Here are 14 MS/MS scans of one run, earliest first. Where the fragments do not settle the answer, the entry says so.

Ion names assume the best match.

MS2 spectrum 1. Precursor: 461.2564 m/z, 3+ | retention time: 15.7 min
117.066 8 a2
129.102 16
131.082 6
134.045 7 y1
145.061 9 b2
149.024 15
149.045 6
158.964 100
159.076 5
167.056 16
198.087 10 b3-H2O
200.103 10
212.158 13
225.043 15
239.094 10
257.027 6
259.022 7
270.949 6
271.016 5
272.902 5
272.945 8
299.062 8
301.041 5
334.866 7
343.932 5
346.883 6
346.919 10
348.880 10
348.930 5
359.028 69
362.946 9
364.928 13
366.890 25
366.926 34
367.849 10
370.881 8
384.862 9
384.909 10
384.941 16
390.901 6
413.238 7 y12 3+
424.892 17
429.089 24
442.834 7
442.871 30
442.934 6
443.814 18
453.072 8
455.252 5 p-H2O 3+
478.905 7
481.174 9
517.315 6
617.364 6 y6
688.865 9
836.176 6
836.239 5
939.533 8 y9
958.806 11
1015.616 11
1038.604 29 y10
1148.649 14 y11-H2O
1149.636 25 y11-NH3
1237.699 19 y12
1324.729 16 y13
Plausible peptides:
1) GSAQVKGHGKKVAD (prob. 0.90)
Formula: C58H100N20O19; Matched intensity: 19%; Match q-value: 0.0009

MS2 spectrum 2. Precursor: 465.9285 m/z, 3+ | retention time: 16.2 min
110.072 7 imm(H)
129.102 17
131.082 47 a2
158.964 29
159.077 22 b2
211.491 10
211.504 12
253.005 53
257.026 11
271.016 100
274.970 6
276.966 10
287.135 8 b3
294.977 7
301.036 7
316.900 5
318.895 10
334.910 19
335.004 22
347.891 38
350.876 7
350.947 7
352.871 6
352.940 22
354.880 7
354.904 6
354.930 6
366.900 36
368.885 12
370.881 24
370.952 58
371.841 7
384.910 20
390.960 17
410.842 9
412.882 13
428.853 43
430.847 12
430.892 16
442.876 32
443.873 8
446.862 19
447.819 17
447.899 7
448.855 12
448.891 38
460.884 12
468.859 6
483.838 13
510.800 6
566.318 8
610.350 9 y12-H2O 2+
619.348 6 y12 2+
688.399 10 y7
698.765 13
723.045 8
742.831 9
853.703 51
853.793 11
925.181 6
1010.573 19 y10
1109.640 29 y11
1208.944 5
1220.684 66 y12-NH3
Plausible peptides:
1) SAQVKGHGKKVADA (prob. 0.90)
Formula: C59H102N20O19; Matched intensity: 19%; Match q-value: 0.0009

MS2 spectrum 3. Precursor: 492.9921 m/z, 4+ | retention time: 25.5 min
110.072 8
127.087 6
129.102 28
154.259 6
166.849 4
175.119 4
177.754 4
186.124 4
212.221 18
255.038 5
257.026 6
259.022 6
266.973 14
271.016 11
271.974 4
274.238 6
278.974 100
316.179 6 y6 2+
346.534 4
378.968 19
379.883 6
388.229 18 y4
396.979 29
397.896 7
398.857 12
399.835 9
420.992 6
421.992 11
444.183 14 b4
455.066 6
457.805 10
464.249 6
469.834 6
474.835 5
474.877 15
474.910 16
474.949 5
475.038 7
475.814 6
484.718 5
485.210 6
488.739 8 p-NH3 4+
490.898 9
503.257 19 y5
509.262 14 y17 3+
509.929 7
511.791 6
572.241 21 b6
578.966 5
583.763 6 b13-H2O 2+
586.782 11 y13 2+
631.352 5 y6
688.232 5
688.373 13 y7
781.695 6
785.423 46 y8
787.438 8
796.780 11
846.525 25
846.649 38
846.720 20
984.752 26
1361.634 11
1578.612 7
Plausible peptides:
1) DRGDAGPKGADGSPGKDGVRG (prob. 0.90)
Formula: C78H129N29O31; Matched intensity: 23%; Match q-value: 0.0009

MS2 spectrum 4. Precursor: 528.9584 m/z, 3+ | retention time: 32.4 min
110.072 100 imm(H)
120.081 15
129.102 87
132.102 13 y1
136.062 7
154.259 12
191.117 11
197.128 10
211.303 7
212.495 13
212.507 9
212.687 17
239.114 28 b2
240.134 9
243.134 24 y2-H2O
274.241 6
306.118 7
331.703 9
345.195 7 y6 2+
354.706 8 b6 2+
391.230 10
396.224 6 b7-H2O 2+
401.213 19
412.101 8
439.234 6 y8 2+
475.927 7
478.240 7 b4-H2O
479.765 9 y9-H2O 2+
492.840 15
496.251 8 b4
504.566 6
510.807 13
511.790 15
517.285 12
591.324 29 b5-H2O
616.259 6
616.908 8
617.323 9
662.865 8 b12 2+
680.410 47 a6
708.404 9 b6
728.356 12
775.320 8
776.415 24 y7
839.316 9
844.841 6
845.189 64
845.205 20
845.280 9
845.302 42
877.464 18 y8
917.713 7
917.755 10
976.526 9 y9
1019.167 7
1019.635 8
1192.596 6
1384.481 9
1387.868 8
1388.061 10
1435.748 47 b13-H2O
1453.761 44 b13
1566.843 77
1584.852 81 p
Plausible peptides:
1) HTEKLVTSKGDKEL (prob. 0.99)
Formula: C68H117N19O24; Matched intensity: 45%; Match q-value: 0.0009

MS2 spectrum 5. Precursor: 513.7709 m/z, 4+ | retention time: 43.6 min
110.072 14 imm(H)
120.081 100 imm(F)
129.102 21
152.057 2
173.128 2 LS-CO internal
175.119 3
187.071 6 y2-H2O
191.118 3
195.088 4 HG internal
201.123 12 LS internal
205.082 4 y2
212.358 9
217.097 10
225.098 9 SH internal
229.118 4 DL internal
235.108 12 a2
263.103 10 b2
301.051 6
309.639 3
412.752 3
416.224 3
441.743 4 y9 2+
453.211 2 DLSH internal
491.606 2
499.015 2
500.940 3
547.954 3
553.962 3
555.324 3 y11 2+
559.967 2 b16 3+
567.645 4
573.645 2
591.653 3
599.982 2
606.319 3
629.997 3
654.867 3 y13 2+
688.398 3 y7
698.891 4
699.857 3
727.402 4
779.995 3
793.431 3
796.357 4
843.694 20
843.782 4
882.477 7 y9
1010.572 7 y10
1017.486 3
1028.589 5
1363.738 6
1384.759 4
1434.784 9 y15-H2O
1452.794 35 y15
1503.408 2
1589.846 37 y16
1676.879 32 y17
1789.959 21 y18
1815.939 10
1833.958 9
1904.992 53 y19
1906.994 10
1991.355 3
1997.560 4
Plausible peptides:
1) FDLSHGSAQVKGHGKKVADA (prob. 0.99)
Formula: C89H142N28O28; Matched intensity: 67%; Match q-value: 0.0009

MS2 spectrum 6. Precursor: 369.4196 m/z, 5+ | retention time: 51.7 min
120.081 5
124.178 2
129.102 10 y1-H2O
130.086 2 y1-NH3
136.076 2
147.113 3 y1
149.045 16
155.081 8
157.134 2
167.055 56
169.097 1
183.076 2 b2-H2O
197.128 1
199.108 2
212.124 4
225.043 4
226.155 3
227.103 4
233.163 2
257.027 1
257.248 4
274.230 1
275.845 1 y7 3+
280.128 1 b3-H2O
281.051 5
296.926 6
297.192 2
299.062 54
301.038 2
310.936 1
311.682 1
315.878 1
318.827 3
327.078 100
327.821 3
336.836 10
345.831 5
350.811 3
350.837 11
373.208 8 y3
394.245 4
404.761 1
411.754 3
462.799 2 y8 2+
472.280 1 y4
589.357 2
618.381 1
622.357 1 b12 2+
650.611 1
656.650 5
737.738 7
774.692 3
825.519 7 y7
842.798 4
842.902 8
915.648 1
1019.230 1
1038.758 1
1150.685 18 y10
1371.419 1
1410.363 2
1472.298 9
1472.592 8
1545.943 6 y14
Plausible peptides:
1) EAPPAKVPEVPKKVPEK (prob. 0.90)
Formula: C85H143N21O24; Matched intensity: 14%; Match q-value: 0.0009

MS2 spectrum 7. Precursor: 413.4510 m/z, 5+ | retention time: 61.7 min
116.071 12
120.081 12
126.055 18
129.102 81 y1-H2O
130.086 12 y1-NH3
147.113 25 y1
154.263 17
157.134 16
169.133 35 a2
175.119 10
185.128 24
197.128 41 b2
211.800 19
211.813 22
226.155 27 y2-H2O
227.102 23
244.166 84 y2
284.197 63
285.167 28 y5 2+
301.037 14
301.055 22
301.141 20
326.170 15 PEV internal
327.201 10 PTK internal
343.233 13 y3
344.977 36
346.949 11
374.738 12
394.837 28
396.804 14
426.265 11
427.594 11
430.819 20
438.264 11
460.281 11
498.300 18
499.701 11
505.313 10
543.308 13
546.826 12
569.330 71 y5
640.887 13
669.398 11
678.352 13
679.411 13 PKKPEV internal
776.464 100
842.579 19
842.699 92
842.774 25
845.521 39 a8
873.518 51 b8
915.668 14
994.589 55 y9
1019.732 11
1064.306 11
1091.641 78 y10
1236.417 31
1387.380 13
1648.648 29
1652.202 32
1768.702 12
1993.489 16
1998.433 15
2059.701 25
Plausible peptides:
1) VPPPKKPEVPPTKVPEVPK (prob. 0.90)
Formula: C98H163N23O25; Matched intensity: 40%; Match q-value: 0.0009

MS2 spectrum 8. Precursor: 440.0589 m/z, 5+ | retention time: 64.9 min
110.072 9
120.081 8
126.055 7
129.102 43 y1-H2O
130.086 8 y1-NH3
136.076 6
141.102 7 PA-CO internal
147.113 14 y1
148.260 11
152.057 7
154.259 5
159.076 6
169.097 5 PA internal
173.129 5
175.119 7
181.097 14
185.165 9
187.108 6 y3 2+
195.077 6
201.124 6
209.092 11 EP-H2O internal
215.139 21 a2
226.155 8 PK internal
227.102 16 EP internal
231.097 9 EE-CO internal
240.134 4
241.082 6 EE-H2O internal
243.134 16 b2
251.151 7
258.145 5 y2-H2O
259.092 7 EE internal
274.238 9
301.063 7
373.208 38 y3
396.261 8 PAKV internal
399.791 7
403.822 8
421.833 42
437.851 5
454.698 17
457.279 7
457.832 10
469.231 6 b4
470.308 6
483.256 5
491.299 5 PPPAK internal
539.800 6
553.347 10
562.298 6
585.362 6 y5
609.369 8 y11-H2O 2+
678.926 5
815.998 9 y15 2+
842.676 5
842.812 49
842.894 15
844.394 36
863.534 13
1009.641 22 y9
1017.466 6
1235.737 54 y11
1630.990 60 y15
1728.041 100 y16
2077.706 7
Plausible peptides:
1) IEEPPPAKVPEAPKKIVPEK (prob. 0.90)
Formula: C102H170N24O29; Matched intensity: 56%; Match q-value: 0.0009

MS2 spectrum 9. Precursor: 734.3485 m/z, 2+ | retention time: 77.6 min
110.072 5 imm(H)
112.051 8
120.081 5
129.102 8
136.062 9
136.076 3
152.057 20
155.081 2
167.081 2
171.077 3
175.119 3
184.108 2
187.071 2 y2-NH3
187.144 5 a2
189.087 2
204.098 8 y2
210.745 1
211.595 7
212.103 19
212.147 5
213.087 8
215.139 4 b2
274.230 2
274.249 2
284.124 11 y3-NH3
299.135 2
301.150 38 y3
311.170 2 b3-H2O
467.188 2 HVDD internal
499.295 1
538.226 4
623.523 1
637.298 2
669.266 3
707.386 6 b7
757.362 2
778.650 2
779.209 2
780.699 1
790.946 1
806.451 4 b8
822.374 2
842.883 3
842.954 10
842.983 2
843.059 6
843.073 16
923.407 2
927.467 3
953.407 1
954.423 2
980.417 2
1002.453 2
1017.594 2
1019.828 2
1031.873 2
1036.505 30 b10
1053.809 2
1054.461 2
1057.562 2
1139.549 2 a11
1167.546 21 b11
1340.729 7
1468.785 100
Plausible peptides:
1) LTNAVAHVDDMPNA (prob. 0.99)
Formula: C61H98N18O22S; Matched intensity: 32%; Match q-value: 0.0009

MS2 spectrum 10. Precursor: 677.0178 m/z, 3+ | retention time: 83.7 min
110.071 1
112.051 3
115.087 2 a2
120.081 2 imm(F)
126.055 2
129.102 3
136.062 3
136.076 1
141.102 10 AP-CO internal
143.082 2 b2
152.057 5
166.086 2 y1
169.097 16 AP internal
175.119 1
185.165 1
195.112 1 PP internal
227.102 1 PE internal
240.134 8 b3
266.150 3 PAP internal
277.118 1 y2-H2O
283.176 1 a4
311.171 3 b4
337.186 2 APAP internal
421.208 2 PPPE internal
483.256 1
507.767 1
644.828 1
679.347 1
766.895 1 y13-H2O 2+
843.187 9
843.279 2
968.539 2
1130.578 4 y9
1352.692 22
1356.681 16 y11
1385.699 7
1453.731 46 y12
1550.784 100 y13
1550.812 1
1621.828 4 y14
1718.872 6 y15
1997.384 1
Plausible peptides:
1) AAPAPAPPPEPERPKEVEF (prob. 0.99)
Formula: C93H141N23O28; Matched intensity: 77%; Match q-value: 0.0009

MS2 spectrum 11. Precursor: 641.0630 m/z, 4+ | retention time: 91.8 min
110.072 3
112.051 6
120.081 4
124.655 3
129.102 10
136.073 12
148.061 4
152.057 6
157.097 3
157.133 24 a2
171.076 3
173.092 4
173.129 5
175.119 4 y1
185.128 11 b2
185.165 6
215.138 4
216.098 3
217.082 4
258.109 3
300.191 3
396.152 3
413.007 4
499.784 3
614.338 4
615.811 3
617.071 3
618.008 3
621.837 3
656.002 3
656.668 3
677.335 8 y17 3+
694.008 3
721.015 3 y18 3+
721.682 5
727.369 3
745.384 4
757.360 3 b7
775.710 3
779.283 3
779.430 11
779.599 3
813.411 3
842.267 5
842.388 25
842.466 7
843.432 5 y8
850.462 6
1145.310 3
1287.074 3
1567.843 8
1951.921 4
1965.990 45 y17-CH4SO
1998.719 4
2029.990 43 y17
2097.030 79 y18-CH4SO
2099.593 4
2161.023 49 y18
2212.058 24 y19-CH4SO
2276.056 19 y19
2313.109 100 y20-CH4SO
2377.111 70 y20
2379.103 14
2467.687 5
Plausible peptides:
1) ALTDMPQMRM[Oxidation]ELERPGGNEITR (prob. 0.45)
2) ALTDMPQM[Oxidation]RMELERPGGNEITR (prob. 0.40)
3) ALTDM[Oxidation]PQMRMELERPGGNEITR (prob. 0.10)
These differ only in where the modification sits.

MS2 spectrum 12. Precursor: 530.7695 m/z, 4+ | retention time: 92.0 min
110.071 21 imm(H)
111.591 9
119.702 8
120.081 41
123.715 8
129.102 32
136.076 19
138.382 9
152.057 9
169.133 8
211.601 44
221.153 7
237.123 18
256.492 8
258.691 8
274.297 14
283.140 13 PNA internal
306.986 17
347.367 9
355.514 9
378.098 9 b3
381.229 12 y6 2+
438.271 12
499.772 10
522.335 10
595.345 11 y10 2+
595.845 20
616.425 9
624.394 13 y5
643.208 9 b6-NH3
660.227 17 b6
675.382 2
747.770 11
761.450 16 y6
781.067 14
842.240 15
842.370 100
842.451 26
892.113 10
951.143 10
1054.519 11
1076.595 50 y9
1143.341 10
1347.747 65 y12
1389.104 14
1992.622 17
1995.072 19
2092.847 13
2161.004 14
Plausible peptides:
1) DDM[Oxidation]PNALSALSDLHAHKLR (prob. 0.90)
Formula: C89H146N28O30S; Matched intensity: 27%; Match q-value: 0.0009

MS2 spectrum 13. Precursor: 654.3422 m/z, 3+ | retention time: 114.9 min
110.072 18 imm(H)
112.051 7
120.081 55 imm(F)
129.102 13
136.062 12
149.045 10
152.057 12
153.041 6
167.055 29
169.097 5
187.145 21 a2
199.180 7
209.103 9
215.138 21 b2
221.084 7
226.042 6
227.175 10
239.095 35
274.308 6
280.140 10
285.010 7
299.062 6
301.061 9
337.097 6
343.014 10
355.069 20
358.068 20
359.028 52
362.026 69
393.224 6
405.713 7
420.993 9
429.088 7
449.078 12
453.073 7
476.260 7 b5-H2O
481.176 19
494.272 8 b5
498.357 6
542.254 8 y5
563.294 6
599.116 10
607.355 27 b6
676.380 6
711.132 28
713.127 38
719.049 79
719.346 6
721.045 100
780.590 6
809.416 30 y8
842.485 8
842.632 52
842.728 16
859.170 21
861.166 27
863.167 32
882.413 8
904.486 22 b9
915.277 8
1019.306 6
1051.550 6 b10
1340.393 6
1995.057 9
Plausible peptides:
1) TLAAHLPAEFTPAVHASLD (prob. 0.90)
Formula: C89H137N23O27; Matched intensity: 19%; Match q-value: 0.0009

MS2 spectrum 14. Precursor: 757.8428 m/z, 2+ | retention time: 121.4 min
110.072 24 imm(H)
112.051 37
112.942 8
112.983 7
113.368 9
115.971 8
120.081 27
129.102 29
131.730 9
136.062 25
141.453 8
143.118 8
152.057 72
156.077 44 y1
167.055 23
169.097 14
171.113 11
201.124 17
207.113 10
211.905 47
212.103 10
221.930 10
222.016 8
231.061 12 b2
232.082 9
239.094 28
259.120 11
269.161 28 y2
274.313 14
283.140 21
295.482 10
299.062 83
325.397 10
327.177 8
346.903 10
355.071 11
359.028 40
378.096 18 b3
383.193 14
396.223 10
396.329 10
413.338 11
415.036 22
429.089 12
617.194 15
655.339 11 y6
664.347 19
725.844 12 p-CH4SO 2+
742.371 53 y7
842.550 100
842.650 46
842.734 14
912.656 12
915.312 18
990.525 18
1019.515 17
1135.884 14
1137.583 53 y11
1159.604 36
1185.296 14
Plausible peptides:
1) DDM[Oxidation]PNALSALSDLH (prob. 0.90)
Formula: C62H99N17O25S; Matched intensity: 19%; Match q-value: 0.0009

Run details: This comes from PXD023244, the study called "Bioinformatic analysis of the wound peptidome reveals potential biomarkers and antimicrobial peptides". The sample was obtained from Homo sapiens. Conditions of this sample: material: wound fluid; method: Q Exactive HF-X, label free, data-dependent acquisition. Sample preparation did not include digestion with a protease.